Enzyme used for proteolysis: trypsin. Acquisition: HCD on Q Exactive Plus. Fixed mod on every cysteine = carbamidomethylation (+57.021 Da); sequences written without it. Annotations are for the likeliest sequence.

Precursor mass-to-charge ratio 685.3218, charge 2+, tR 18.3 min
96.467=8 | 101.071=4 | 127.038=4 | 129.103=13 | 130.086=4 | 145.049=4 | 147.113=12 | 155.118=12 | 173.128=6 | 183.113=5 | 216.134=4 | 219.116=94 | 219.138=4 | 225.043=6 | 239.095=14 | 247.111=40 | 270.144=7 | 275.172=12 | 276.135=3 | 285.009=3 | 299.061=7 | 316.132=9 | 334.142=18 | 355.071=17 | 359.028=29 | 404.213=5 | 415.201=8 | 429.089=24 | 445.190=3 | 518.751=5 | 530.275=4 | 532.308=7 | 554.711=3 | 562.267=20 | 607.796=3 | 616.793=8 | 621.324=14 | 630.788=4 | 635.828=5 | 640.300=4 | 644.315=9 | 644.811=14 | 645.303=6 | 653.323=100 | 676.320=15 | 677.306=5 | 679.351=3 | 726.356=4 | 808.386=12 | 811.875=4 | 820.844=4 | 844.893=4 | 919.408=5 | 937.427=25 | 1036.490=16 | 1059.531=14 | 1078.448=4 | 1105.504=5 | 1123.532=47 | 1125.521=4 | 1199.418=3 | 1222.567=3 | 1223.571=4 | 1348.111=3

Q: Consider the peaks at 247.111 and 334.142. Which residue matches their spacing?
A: A residue mass of 87.032, that of serine (S), matches the observed gap of 87.031.

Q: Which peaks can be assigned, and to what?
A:
y1: 147.113
y2: 275.172
y3: 404.213
y4: 532.308
y6: 808.386
y7: 937.427
y8: 1036.490
y8++: 518.751
y9: 1123.532
y9++: 562.267
b2: 247.111
b3: 334.142
y1-H2O: 129.103
y1-NH3: 130.086
y7-H2O: 919.408
y9-CH4SO: 1059.531
b2-CH4SO: 183.113
b3-CH4SO: 270.144
b3-H2O: 316.132
b4-H2O: 415.201
b9-NH3: 1078.448
a2: 219.116
precursor-CH4SO++: 653.323
precursor-H2O++: 676.320
int M(ox)K: 276.135
int SVEE: 445.190
imm. Q: 101.071

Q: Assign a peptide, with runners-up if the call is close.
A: M(ox)VSVEEM(ox)KEQK
Reliability: 0.99
Runners-up: none in contention

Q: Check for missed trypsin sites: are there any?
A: n = 1; after K8.